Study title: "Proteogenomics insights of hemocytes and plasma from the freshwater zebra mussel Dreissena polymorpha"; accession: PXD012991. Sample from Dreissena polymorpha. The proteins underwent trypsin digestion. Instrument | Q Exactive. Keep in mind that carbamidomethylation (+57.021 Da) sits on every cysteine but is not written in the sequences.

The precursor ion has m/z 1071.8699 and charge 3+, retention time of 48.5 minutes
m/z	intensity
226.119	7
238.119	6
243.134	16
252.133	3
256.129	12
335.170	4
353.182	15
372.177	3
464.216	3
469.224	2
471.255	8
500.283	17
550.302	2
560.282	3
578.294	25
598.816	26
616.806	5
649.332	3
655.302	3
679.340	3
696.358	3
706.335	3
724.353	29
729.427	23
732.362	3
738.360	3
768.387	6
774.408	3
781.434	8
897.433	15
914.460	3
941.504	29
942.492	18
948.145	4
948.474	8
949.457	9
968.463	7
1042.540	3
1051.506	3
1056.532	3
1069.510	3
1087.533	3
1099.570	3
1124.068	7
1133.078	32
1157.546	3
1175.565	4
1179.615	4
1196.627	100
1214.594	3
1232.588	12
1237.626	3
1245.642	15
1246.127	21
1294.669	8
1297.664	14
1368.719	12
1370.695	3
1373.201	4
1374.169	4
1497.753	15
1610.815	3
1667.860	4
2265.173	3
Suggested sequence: IEEPPGTPQPGPSTSAGIEATPGTPDTKPVER - very strong
PTMs: none
Monoisotopic mass: 3212.5837 Da
Precursor mass error: +1.3 ppm
Matched intensity: 74%
Bond coverage: 16 of 31
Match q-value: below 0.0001
Species: Dreissena polymorpha
Observed mass: 3212.588 Da
Residues the ladder does not order: I1-E2, P5-T7, P8-Q9, P10-A16, P25-D26, T27-K28, P29-R32
Annotated peaks:
500.28	y4
729.43	y6
941.50	y8
471.26	y8++
1042.54	y9
1099.57	y10
1196.63	y11
598.82	y11++
1297.66	y12
649.33	y12++
1368.72	y13
1497.75	y14
1610.82	y15
1667.86	y16
2265.17	y23
1133.08	y23++
1245.64	y25++
1373.20	y28++
948.15	y29+++
243.13	b2
372.18	b3
469.22	b4
724.35	b7
949.46	b9
1179.62	y11-NH3
1124.07	y23-H2O++
706.34	b7-H2O
696.36	a7
226.12	int. PQ
238.12	int. PGT-H2O
252.13	int. PPG
256.13	int. PGT
353.18	int. PPGT
578.29	int. PPGTPQ
948.47	y29+++ M+1